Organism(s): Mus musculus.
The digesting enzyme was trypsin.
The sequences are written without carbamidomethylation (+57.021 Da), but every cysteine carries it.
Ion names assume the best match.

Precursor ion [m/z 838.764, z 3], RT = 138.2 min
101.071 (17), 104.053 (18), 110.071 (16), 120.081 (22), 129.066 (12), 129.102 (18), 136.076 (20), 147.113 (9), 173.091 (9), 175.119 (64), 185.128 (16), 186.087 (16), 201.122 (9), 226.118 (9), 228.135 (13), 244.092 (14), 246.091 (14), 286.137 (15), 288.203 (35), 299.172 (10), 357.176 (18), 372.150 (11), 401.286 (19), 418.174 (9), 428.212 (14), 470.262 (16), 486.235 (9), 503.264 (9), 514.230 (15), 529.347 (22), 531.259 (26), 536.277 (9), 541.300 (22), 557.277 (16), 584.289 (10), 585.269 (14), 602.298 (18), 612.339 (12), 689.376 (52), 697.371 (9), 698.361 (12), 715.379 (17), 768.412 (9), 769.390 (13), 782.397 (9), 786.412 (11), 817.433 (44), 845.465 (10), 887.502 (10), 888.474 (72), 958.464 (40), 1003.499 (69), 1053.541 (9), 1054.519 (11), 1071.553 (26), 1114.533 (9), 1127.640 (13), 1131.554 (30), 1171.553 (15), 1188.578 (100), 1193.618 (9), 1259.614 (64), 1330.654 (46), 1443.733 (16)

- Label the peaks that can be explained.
  175.119	y1
288.203	y2
401.286	y3
529.347	y4
689.376	y5
817.433	y6
888.474	y7
1003.499	y8
1131.554	y9
1188.578	y10
1259.614	y11
1330.654	y12
1443.733	y13
173.091	b2
418.174	b4
531.259	b5
602.298	b6
715.379	b7
786.412	b8
958.464	b10
1071.553	b11
1114.533	y9-NH3
557.277	y9-H2O^2
1171.553	y10-NH3
514.230	b5-NH3
584.289	b6-H2O
585.269	b6-NH3
697.371	b7-H2O
698.361	b7-NH3
768.412	b8-H2O
769.390	b8-NH3
1053.541	b11-H2O
1054.519	b11-NH3
503.264	a5
129.066	internal-AG
185.128	internal-LA
186.087	internal-GQ
228.135	internal-NL
244.092	internal-QD
246.091	internal-MN
286.137	internal-GDI
299.172	internal-NLA
357.176	internal-LAGD
372.150	internal-AGQD
101.071	immonium Q
104.053	immonium M

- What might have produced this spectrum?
  ATMNLALAGDILAAGQDAQCQLLR 0.99

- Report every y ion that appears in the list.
  y1, y2, y3, y4, y5, y6, y7, y8, y9, y10, y11, y12 and y13.